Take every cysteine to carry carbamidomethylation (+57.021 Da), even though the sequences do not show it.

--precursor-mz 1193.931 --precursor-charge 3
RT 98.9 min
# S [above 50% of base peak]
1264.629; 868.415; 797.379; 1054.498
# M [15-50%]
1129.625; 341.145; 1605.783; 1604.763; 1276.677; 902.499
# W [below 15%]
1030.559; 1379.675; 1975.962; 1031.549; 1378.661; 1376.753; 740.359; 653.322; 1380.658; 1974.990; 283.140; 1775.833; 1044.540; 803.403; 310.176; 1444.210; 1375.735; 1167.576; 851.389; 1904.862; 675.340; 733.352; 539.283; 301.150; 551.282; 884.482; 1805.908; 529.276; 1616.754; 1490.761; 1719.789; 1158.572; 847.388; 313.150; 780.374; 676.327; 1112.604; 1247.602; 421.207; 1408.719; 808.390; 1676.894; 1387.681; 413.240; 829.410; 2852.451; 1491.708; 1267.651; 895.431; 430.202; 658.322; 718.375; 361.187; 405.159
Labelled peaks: 1264.63 (y_11), 868.42 (y_8), 797.38 (y_7), 1054.50 (y_9), 1129.63 (b_10), 341.15 (NPE internal), 1604.76 (y_14), 1276.68 (b_11), 902.50 (b_8), 1030.56 (b_9), 1379.68 (y_12 isotope), 1378.66 (y_12), 740.36 (y_6), 653.32 (y_5), 1380.66 (y_25-NH3^2), 283.14 (VNS-H2O internal), 1775.83 (y_16), 310.18 (y_2), 1444.21 (y_26-H2O^2), 1375.74 (b_12), 1167.58 (y_10), 851.39 (y_8-NH3), 1904.86 (y_17), 675.34 (b_6), 539.28 (y_4), 301.15 (VNS internal), 551.28 (PENPL internal), 884.48 (b_8-H2O), 1158.57 (b_21^2), 1112.60 (b_10-NH3), 1247.60 (y_11-NH3), 421.21 (y_3-NH3), 413.24 (b_4), 361.19 (FVN internal)
Possible peptides:
#1 ALIDFDKVQVFVNSVEGNPENPLWAGSNTQYK (confidence 99%)
Mods: none; Calculated monoisotopic mass: 3578.7682 Da; Bond coverage: 20 of 31; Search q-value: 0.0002; Source protein: non-specific serine/threonine protein kinase (SMACR_00815, A0A8S8ZXH6); Peptide ends: one end was not made by the enzyme; Stretches of unproven order: A1-D4, F5-D6, K7-V8, N13-V15, G17-N18, P19-E20, T29-Q30, Y31-K32

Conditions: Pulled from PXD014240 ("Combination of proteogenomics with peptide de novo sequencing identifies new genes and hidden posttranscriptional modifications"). The specimen is from Sordaria macrospora. The digesting enzyme was trypsin.